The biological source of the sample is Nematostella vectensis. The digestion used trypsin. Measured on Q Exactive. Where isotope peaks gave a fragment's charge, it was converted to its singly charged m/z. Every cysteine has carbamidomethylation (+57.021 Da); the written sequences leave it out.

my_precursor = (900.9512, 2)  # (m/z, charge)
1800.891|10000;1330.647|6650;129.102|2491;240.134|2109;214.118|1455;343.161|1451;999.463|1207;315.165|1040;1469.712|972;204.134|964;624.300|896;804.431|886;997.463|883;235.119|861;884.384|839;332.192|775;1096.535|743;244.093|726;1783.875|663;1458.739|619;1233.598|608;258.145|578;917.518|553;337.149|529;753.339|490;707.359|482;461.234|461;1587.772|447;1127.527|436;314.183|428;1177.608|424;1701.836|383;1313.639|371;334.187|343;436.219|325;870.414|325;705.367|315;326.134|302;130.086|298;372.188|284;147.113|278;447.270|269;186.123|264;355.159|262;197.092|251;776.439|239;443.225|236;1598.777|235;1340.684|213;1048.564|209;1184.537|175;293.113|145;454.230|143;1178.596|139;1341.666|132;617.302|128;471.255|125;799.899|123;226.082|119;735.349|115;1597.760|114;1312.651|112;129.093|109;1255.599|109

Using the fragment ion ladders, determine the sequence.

From precursor m/z 900.9512 and charge 2+, the neutral mass comes to 1799.888 Da.

y ions read from the C-terminal end; the starting point is water plus a proton (19.018):
y1 147.113: +128.095 = K
y2 204.134: +57.021 = G
y3 332.192: +128.058 = Q
y4 461.234: +129.042 = E
y5 624.300: +163.066 = Y
y6 753.339: +129.039 = E
y7 884.384: +131.045 = M
y8 997.463: +113.079 = L/I
y9 1096.535: +99.072 = V
y10 1233.598: +137.063 = H
y11 1330.647: +97.049 = P
y12 1458.739: +128.092 = K
y13 1587.772: +129.033 = E
Spacing between the final y ion and MH+: 213.12 = a gap (could be G + R, or N + V, in either order)

b ladder (N-terminus first), start = proton (1.007):
b2 214.118: +213.111 = a gap (could be G + R, or N + V, in either order)
b3 343.161: +129.043 = E
b4 471.255: +128.094 = K
b6 705.367: +234.112 = a gap (could be A + Y, or F + S, or H + P, in either order)
b7 804.431: +99.064 = V
b8 917.518: +113.087 = L/I
b9 1048.564: +131.046 = M
b10 1177.608: +129.044 = E
b11 1340.684: +163.076 = Y
b12 1469.712: +129.028 = E
b13 1597.760: +128.048 = Q
Step from the final b ion to the whole peptide (MH+ - H2O): 185.12 = a gap (could be G + K, in either order)

These steps get as far as {213.111}EKPHVLMEYEQGK, leaving the gaps open. Any L could be I.

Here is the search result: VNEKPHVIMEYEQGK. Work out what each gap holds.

VN weighs 213.111, for the gap of 213.111.
Whole peptide: calculated 1799.888 Da, measured 1799.888.

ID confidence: very strong, 99%
Peak identities: {"y1-H2O": 129.102, "y1-NH3": 130.086, "y1": 147.113, "a2": 186.123, "b2-NH3": 197.092, "y2": 204.134, "b2": 214.118, "internal NE-H2O": 226.082, "internal PH": 235.119, "internal EK-H2O": 240.134, "internal NE": 244.093, "internal EK": 258.145, "internal EY": 293.113, "y3-H2O": 314.183, "a3": 315.165, "b3-NH3": 326.134, "y3": 332.192, "internal PHV": 334.187, "b3": 343.161, "internal NEK": 372.188, "y4-H2O": 443.225, "internal PHVI": 447.270, "b4-NH3": 454.230, "y4": 461.234, "b4": 471.255, "y10++": 617.302, "y5": 624.300, "b6": 705.367, "internal PHVIME": 707.359, "b12++": 735.349, "y6": 753.339, "a7": 776.439, "b7": 804.431, "y7": 884.384, "b8": 917.518, "y8": 997.463, "b9": 1048.564, "y9": 1096.535, "b10": 1177.608, "y10": 1233.598, "y11-H2O": 1312.651, "y11": 1330.647, "b11": 1340.684, "y12": 1458.739, "b12": 1469.712, "y13": 1587.772, "b13": 1597.760, "y14": 1701.836, "p": 1800.891}